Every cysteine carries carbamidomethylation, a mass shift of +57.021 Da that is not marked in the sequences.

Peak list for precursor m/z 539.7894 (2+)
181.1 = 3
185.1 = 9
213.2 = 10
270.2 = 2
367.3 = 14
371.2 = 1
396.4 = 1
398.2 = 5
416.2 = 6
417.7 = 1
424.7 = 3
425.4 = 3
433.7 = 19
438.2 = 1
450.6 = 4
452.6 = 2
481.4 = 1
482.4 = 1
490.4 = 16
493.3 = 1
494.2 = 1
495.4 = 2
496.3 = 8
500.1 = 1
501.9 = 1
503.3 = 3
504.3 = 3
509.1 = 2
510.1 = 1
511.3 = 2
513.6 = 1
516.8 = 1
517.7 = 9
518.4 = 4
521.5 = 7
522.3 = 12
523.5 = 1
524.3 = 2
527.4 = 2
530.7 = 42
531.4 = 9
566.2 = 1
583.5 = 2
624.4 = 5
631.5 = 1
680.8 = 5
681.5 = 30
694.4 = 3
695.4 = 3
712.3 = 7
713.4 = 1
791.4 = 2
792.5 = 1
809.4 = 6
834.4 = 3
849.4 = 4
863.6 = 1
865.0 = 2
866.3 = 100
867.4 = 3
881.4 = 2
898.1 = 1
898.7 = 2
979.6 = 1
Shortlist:
* VLGQGQEWR[Label:13C(6)] (high)
Modified residues: a heavy SILAC label on R9 | Chemical formula: C41[13C]6H73N15O14 | Calculated monoisotopic mass: 1077.5663 Da | Precursor mass error: -1.9 ppm | Cleavages seen: 8 of 8 | Protein: Procollagen-lysine,2-oxoglutarate 5-dioxygenase 2 (Plod2, Q9R0B9) | Protein positions: 68-76 | Protein's organism: Mus musculus | Observed mass: 1077.564 Da | Order taken from the database: none
Peak identities: 181.1 -> y1 | 185.1 -> a2 | 213.2 -> b2 | 270.2 -> b3 | 367.3 -> y2 | 398.2 -> b4 | 433.7 -> y7^2 | 490.4 -> y8^2 | 496.3 -> y3 | 530.7 -> precursor-H2O^2 | 624.4 -> y4 | 681.5 -> y5 | 694.4 -> b7-H2O | 712.3 -> b7 | 713.4 -> b7 iso1 | 809.4 -> y6 | 849.4 -> y7-NH3 | 866.3 -> y7 | 867.4 -> y7 iso1

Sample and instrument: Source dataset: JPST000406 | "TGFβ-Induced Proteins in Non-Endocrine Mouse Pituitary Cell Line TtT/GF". In terms of species, the sample is from Mus musculus. Experimental condition: strain: TtT/GF; material: cultured cells; silac mix: vehicle (light) and TGFβ (heavy); fraction: fraction 11. The protease used was trypsin. Note that the instrument was LTQ Orbitrap. Expect fragment mass errors of up to 0.5 m/z.